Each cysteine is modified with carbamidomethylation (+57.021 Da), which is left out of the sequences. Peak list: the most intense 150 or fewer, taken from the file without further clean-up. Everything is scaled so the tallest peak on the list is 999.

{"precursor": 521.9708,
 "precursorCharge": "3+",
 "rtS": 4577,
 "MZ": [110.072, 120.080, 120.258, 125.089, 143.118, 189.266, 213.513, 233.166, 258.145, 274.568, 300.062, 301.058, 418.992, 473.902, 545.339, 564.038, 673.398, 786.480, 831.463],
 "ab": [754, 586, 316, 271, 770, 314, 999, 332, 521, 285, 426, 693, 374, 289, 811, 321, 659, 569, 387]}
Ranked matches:
1. EKFLLM(+15.99)LQSVK(+56.03)R: toss-up, 40%
Neutral mass: 1562.891 Da
Marked peaks:
mz,ion
545.339,y4
673.398,y5 +Q
786.480,y6 +L
258.145,b2 +EK
120.080,F immonium

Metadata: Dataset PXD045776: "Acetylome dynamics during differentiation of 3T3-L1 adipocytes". Origin (species): Mus musculus. Conditions of this sample: strain: 3T3-L1; material: differentiating adipocyte cells; extract: acetyl-lysine peptide immunoaffinity enrichment. Proteins were digested with trypsin. Mass spectrometer: Q Exactive HF.